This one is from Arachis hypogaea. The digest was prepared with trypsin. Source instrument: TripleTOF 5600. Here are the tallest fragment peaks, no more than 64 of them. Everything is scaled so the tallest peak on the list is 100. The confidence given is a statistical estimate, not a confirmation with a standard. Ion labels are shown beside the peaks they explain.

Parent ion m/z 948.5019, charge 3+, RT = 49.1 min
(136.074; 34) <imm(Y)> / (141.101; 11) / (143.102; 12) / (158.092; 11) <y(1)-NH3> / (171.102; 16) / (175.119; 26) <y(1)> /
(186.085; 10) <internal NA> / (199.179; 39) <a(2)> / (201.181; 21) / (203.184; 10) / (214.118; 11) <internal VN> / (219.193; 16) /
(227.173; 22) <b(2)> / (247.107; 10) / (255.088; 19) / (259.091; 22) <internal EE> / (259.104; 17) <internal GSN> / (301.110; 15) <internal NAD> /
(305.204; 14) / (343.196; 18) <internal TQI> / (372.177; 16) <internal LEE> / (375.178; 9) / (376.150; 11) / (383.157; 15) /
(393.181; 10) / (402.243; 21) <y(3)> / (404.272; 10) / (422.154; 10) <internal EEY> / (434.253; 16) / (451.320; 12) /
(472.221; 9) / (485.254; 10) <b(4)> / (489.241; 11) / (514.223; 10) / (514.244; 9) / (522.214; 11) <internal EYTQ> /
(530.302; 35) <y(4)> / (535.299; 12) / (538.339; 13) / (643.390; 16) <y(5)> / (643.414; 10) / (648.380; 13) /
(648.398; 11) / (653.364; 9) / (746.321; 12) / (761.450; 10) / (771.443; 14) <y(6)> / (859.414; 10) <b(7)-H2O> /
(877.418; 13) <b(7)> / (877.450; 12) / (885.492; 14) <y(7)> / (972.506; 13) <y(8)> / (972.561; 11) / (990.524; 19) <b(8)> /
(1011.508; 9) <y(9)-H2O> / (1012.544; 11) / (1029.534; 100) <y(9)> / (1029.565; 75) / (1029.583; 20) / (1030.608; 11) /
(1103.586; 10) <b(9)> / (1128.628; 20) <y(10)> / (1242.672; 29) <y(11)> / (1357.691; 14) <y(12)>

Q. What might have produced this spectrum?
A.
- LLEEYTQILVVNADNVGSNQLQNIR (confidence 99%)

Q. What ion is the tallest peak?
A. At m/z 1029.534: y(9), corresponding to the last 9 residues (GSNQLQNIR), charge 1+.

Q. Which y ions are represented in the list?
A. y1, y3, y4, y5, y6, y7, y8, y9, y10, y11 and y12.

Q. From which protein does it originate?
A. 60S acidic ribosomal protein P0 (Ahy_B07g087898, A0A444YD77), residues 21 to 45; it is shared, with other genes numbering 3.

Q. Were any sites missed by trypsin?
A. Missed sites: 0.